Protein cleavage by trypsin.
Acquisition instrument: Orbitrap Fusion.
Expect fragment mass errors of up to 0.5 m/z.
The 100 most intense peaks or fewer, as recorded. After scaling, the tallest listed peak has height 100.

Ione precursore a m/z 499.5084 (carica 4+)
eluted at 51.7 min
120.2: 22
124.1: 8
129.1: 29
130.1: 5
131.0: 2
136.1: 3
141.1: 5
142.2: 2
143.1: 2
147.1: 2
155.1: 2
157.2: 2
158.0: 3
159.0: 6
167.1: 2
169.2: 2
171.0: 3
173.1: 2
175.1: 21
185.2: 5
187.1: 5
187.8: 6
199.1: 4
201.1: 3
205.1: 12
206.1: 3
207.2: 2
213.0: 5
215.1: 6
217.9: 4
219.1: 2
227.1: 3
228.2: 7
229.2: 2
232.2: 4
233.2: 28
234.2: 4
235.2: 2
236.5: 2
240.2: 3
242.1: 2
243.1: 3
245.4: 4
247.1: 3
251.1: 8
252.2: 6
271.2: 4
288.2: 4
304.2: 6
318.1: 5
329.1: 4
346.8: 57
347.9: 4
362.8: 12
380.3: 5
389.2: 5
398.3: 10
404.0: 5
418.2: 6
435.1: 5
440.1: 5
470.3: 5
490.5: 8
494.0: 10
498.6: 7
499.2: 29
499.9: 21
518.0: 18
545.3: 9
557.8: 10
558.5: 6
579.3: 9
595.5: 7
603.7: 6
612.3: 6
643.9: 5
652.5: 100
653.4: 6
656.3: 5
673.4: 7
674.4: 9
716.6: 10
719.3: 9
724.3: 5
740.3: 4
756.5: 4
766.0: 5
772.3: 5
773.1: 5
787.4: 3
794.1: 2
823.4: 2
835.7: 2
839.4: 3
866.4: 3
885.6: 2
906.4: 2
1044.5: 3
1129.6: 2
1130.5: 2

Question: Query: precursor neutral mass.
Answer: Computed: 1994.004 Da. Method: (m/z − 1.00728) × 4.

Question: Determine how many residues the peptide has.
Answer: The peptide is 17 residues long.

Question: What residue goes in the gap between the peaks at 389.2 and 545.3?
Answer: The residue matching the gap of 156.1 is arginine (R), residue mass 156.1.

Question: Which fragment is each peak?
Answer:
y11²⁺ or b12²⁺	652.5
b6²⁺ or y5²⁺	346.8
a2 or b4²⁺	233.2
immonium F	120.2
y1	175.1
y8²⁺	518.0
y12²⁺	716.6
y4	545.3
b6-H2O or y5-H2O	674.4
y15³⁺	579.3
y3	389.2
y13²⁺	766.0
b3	318.1
y14²⁺	839.4

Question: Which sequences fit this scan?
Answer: FLGM[Oxidation]VKPGDQVDFRVDR
Confidence: 98%

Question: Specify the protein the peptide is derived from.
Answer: Fatty acid synthase (MSMEI_4637, I7GCU8), residues 1299 to 1315.